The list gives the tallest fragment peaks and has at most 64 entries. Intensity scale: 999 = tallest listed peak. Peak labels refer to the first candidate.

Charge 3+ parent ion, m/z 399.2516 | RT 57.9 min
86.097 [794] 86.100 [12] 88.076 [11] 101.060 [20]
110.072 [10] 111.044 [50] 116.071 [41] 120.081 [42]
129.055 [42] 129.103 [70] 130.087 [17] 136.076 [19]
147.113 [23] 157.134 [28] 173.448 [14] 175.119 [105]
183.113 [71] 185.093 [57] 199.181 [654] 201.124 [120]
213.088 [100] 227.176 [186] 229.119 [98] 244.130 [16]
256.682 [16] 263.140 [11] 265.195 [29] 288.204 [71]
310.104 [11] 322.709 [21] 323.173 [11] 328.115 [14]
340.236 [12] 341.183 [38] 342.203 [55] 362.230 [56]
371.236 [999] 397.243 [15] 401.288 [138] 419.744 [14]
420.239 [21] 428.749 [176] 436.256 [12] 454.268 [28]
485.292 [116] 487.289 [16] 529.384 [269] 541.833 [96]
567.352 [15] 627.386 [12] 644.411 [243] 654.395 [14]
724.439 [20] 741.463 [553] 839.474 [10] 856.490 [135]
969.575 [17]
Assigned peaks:
371.236 → y(6)²⁺
86.097 → L/I immonium
199.181 → a(2)
741.463 → y(6)
529.384 → y(4)
644.411 → y(5)
227.176 → b(2)
428.749 → y(7)²⁺
401.288 → y(3)
856.490 → y(7)
201.124 → int LD-CO
485.292 → y(8)²⁺
175.119 → y(1)
213.088 → int DP
229.119 → int LD
541.833 → y(9)²⁺
288.204 → y(2)
185.093 → int DP-CO
362.230 → y(6)-H2O²⁺
342.203 → int LLD
341.183 → int PDK
265.195 → y(4)²⁺
454.268 → int PDKL
322.709 → y(5)²⁺
420.239 → y(7)-NH3²⁺
724.439 → y(6)-NH3
969.575 → y(8)
256.682 → y(4)-NH3²⁺
244.130 → int DK
567.352 → int PDKLL
328.115 → int DPD
419.744 → y(7)-H2O²⁺
627.386 → y(5)-NH3
Best match: LLLDPDKLLR, probability 0.99
PTMs: none | Precursor error: -0.5 ppm | Explained intensity: 90% | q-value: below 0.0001 | Stretches of unproven order: none

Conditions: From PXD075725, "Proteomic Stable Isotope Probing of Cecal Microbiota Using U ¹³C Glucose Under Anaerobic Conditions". Conditions of this sample: organism: mouse cecal microbiota; treatment: 100% U-13C glucose labelling; medium: deoxygenated M9 medium with 0.3 g/L sodium thioglycolate; setting: anaerobic incubation. The proteins had been digested by trypsin. The peptide ions were fragmented by HCD; the mass spectrometer was Orbitrap Fusion Lumos.